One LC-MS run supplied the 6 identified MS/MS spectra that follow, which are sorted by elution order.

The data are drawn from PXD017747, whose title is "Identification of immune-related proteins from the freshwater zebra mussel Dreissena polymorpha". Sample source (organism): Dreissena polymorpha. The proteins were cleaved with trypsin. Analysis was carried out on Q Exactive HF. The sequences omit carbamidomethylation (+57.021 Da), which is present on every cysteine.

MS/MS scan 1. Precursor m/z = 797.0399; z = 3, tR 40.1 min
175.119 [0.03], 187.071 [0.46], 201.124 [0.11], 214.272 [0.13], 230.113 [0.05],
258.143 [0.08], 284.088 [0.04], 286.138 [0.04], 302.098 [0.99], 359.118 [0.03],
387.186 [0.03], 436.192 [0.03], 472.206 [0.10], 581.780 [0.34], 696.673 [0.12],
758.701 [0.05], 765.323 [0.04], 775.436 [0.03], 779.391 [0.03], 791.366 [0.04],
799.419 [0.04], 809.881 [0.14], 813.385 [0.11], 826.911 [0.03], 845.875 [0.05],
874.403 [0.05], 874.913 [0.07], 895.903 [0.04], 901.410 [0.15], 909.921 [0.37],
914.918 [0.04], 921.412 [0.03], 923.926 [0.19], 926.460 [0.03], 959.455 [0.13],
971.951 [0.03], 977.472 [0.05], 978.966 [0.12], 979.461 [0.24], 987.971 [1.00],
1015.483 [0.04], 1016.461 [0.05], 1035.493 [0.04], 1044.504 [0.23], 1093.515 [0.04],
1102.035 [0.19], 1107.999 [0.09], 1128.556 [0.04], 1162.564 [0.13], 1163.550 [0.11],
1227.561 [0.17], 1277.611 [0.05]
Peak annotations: 187.071 is b2+, 258.143 is y2-H2O+, 284.088 is b3-H2O+, 286.138 is int. DIG, 302.098 is b3+, 436.192 is y3+, 472.206 is b5+, 581.780 is y10++, 696.673 is y19+++, 758.701 is y21+++, 765.323 is y6+, 791.366 is precursor-NH3+++, 809.881 is y14++, 874.403 is y15++, 874.913 is y15++ isotope, 901.410 is y16-NH3++, 909.921 is y16++, 921.412 is y7+, 959.455 is y17++, 977.472 is b19++, 978.966 is y18-H2O++, 979.461 is y18-NH3++, 987.971 is y18++, 1035.493 is y19-H2O++, 1044.504 is y19++, 1093.515 is y20-NH3++, 1102.035 is y20++, 1128.556 is y21-H2O++, 1162.564 is y10+, 1227.561 is b12+
Candidate peptides: {"DADIGVAEANRDAGIREAECEK": "very high, 98%"}
Chemical formula: C95H157N31O39S
Theoretical neutral mass: 2388.0976 Da
Mass error: +0.1 ppm
Share of listed intensity explained: 80%
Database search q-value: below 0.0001
Organism: Dreissena polymorpha

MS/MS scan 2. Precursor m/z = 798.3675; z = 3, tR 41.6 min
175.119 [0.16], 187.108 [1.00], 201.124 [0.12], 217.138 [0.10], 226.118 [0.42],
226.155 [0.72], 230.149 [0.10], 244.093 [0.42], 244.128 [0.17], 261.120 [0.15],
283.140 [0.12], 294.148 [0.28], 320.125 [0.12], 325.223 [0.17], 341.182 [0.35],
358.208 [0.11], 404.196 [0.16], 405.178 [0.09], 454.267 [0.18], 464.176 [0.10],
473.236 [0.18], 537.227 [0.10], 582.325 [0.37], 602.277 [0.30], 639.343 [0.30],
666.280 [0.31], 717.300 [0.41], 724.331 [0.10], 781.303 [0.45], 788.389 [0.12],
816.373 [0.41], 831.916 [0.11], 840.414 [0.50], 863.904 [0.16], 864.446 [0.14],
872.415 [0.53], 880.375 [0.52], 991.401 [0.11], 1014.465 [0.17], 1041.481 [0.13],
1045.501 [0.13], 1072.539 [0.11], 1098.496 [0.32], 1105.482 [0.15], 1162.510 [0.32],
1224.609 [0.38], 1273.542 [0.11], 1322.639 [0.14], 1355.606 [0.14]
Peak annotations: 187.108 is b2+, 226.118 is b3-H2O+, 230.149 is y2-CH4SO+, 244.128 is b3+, 283.140 is int. QGP, 294.148 is y2+, 320.125 is int. GFD, 325.223 is int. PKV, 341.182 is int. DPK, 358.208 is y3-CH4SO+, 404.196 is y3-H2O+, 405.178 is y3-NH3+, 454.267 is int. PKVE, 473.236 is y4-CH4SO+, 537.227 is y4+, 582.325 is int. PKVEQ, 602.277 is y5-CH4SO+, 639.343 is int. PKVEQG, 666.280 is y5+, 717.300 is y6-CH4SO+, 781.303 is y6+, 816.373 is y7-CH4SO+, 840.414 is y15-CH4SO++, 863.904 is y15-NH3++, 872.415 is y15++, 880.375 is y7+, 991.401 is y8-NH3+, 1041.481 is b20-H2O++, 1105.482 is y9+, 1162.510 is y10+, 1273.542 is y11-NH3+, 1355.606 is y12-CH4SO+
Candidate peptides: {"SVGSGFDPKVEQGPQVDEDQM(ox)K": "high, 90%"}
Chemical formula: C100H157N27O39S
Theoretical neutral mass: 2392.0853 Da
Mass error: -1.9 ppm
Share of listed intensity explained: 72%
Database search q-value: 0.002
Organism: Dreissena polymorpha

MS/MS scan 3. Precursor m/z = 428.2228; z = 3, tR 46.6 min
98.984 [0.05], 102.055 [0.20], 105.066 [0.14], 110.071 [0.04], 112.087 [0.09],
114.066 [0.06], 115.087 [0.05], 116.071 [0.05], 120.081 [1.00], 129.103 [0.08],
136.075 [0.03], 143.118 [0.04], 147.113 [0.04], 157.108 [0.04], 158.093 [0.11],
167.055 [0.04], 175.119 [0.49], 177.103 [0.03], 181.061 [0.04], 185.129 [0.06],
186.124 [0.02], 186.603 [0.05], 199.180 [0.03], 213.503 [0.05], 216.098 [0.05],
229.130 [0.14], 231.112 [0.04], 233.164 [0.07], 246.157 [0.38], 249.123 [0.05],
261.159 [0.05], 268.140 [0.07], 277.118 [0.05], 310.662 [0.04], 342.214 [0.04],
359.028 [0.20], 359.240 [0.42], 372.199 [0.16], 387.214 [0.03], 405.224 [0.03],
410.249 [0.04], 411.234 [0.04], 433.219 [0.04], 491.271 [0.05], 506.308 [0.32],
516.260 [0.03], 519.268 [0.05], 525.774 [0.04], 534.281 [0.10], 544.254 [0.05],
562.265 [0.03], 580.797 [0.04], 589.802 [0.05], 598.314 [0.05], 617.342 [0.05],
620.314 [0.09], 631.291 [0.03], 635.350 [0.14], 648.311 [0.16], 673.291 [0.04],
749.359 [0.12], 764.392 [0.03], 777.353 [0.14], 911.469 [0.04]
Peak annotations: 102.055 is imm. E, 112.087 is imm. R-NH3, 120.081 is imm. F, 157.108 is y1-H2O+, 158.093 is y1-NH3+, 175.119 is y1+, 185.129 is int. LA, 186.603 is b3++, 216.098 is b2+, 229.130 is y2-NH3+, 233.164 is int. FL-CO, 246.157 is y2+, 249.123 is int. FE-CO, 261.159 is int. FL, 277.118 is int. FE, 342.214 is y3-NH3+, 359.240 is y3+, 372.199 is b3+, 433.219 is int. RFE, 491.271 is a4+, 506.308 is y4+, 519.268 is b4+, 525.774 is y8-NH3++, 534.281 is y8++, 562.265 is int. RFEE, 589.802 is y9-NH3++, 598.314 is y9++, 617.342 is y5-H2O+, 620.314 is a5+, 635.350 is y5+, 648.311 is b5+, 749.359 is a6+, 764.392 is y6+, 777.353 is b6+, 911.469 is y7+
Candidate peptides: {"SQRFEEFLAR": "very high, 99%"}
Chemical formula: C57H87N17O17
Theoretical neutral mass: 1281.6466 Da
Mass error: -0.0 ppm
Share of listed intensity explained: 77%
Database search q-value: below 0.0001
Organism: Dreissena polymorpha

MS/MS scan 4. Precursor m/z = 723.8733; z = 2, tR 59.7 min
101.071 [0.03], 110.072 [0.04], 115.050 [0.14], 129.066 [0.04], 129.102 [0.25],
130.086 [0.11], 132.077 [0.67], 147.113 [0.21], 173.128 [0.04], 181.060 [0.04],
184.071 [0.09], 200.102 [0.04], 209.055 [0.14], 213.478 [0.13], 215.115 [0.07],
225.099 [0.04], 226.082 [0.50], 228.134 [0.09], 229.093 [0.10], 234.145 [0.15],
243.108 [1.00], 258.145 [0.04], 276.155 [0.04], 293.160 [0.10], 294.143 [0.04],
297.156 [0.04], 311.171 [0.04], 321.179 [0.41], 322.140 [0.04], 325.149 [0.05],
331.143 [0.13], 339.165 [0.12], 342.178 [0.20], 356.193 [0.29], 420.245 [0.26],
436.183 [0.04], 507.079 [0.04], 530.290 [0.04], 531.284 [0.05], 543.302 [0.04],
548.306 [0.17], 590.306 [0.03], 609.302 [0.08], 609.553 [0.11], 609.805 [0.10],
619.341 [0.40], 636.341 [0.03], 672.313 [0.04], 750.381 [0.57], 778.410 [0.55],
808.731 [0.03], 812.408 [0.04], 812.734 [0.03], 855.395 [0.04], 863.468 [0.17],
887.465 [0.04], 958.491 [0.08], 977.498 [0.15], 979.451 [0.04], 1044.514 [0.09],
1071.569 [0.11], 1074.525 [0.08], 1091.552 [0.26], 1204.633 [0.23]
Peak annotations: 101.071 is imm. Q, 129.102 is y1-H2O+, 130.086 is y1-NH3+, 147.113 is y1+, 200.102 is int. AQ, 215.115 is a2+, 225.099 is b2-H2O+, 226.082 is b2-NH3+, 228.134 is int. LN, 229.093 is int. NN, 234.145 is y2+, 243.108 is b2+, 321.179 is y3+, 331.143 is int. MAQ, 339.165 is b3-NH3+, 342.178 is int. LNN, 356.193 is b3+, 420.245 is y4+, 530.290 is y5-H2O+, 548.306 is y5+, 619.341 is y6+, 750.381 is y7+, 863.468 is y8+, 977.498 is y9+, 1074.525 is y10-NH3+, 1091.552 is y10+, 1204.633 is y11+
Candidate peptides: {"NQLNNIMAQVSSK": "very high, 99%"}
Chemical formula: C59H103N19O21S
Theoretical neutral mass: 1445.7297 Da
Mass error: +1.6 ppm
Share of listed intensity explained: 65%
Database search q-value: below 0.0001
Organism: Dreissena polymorpha

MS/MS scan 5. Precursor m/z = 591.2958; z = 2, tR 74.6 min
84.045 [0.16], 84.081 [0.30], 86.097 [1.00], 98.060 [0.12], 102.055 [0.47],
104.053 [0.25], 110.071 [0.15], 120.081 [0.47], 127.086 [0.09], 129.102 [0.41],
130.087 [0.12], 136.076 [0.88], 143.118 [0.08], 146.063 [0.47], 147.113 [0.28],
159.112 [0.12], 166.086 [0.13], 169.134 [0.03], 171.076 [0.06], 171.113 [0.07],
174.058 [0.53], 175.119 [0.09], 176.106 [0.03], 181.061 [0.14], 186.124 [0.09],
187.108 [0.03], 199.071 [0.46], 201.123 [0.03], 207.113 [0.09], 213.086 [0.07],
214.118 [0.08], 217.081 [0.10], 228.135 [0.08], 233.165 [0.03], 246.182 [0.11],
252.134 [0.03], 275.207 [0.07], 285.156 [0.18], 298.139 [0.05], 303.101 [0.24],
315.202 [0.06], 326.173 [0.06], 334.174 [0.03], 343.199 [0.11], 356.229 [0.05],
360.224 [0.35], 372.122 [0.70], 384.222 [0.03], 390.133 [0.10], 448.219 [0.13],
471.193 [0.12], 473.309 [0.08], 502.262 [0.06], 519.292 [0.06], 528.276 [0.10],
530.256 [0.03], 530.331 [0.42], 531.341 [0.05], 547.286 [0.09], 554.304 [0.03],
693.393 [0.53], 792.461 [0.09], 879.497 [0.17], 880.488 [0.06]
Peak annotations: 84.045 is imm. E-H2O, 84.081 is imm. K-NH3, 86.097 is imm. L/I, 102.055 is imm. E, 104.053 is imm. M, 129.102 is y1-H2O+, 130.087 is y1-NH3+, 136.076 is imm. Y, 143.118 is int. GI-CO, 146.063 is a1+, 147.113 is y1+, 159.112 is int. SV-CO, 171.113 is int. GI, 174.058 is b1+, 186.124 is int. NV-CO, 187.108 is int. SV, 199.071 is int. ES-H2O, 214.118 is int. NV, 217.081 is int. ES, 228.135 is int. IN, 246.182 is y2+, 285.156 is int. GIN, 303.101 is b2+, 334.174 is int. YGI, 343.199 is y3-NH3+, 360.224 is y3+, 372.122 is b3-H2O+, 384.222 is int. GINV, 390.133 is b3+, 448.219 is int. YGIN, 471.193 is b4-H2O+, 473.309 is y4+, 530.331 is y5+, 693.393 is y6+, 792.461 is y7+, 879.497 is y8+
Candidate peptides: {"(ac)-MESVYGINVK": "very high, 99%"}
Chemical formula: C52H84N12O17S
Theoretical neutral mass: 1180.5798 Da
Mass error: -2.3 ppm
Share of listed intensity explained: 80%
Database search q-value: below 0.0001
Organism: Dreissena polymorpha

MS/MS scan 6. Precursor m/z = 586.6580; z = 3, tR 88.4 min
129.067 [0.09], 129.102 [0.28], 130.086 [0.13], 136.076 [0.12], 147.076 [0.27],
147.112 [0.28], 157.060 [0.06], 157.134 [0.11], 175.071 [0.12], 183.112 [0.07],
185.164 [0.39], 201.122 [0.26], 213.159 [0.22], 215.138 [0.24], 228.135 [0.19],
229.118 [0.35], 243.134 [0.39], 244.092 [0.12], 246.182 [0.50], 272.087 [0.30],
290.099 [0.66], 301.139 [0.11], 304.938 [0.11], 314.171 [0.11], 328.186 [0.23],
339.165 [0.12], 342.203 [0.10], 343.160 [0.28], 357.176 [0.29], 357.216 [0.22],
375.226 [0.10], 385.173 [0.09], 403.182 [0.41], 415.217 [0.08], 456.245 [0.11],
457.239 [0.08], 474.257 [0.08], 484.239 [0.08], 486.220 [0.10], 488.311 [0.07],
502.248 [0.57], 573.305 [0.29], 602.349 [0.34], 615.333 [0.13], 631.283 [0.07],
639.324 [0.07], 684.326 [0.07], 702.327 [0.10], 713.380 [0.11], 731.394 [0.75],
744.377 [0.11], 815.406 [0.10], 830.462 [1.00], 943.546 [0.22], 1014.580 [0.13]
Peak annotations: 129.102 is y1-H2O+, 130.086 is y1-NH3+, 147.076 is a2+, 147.112 is y1+, 157.060 is b2-H2O+, 175.071 is b2+, 185.164 is int. LV-CO, 201.122 is int. DL-CO, 213.159 is int. LV, 215.138 is int. IE-CO, 228.135 is int. NL, 229.118 is int. DL, 243.134 is int. IE, 244.092 is int. EN, 246.182 is y2+, 272.087 is b3-H2O+, 290.099 is b3+, 314.171 is int. IEA, 328.186 is int. DLV, 339.165 is int. ENL-H2O, 342.203 is int. VIE, 343.160 is int. VEN, 357.176 is int. ENL, 357.216 is y3-H2O+, 375.226 is y3+, 385.173 is b4-H2O+, 403.182 is b4+, 415.217 is int. SDLV, 456.245 is int. IVEN, 474.257 is a5+, 484.239 is b5-H2O+, 486.220 is int. ENLE, 488.311 is y4+, 502.248 is b5+, 602.349 is y5+, 615.333 is b6+, 713.380 is y6-H2O+, 731.394 is y6+, 744.377 is b7+, 815.406 is b8+, 830.462 is y7+, 943.546 is y8+, 1014.580 is y9+
Candidate peptides: {"SSDLVIEAIVENLEVK": "very high, 99%"}
Chemical formula: C77H132N18O28
Theoretical neutral mass: 1756.9458 Da
Mass error: +3.6 ppm
Share of listed intensity explained: 89%
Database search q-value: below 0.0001
Organism: Dreissena polymorpha